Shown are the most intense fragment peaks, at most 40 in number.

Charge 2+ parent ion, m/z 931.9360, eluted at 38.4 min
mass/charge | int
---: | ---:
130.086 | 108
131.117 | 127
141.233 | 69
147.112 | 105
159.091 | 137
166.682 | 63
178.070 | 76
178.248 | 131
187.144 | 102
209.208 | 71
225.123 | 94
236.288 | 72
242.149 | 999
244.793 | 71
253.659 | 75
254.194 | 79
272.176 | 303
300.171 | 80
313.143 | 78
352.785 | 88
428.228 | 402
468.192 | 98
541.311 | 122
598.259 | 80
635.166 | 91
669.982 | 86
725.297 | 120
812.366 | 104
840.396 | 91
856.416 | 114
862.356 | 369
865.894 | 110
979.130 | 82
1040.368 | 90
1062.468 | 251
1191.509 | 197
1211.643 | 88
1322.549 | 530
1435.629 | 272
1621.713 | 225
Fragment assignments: 147.112 [y1+], 468.192 [y3+], 725.297 [y5+], 862.356 [y6+], 1062.468 [y8+], 1191.509 [y9+], 1322.549 [y10+], 1435.629 [y11+], 1621.713 [y12+], 242.149 [b2+], 428.228 [b3+], 541.311 [b4+], 130.086 [y1-NH3+], 225.123 [b2-NH3+], 272.176 [WI-CO internal], 300.171 [WI internal], 159.091 [immonium W]
Likeliest peptide: LQWIMESIHEQC(cys)VK (85%)
Mods: cysteinylation on C12
Elemental formula: C80H127N21O24S3
Theoretical neutral mass: 1861.8525 Da
Explained intensity: 68%
Cleavages seen: 9 of 13
Observed mass: 1861.857 Da
Residues the ladder does not order: L1-Q2, S7-I8, E10-Q11, C12-V13

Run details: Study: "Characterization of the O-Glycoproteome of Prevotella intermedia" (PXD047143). The sample was obtained from Prevotella intermedia ATCC 25611 = DSM 20706. Recorded for this sample: strain: ATCC 25611. The digesting enzyme was trypsin. Instrument | Orbitrap Fusion Lumos.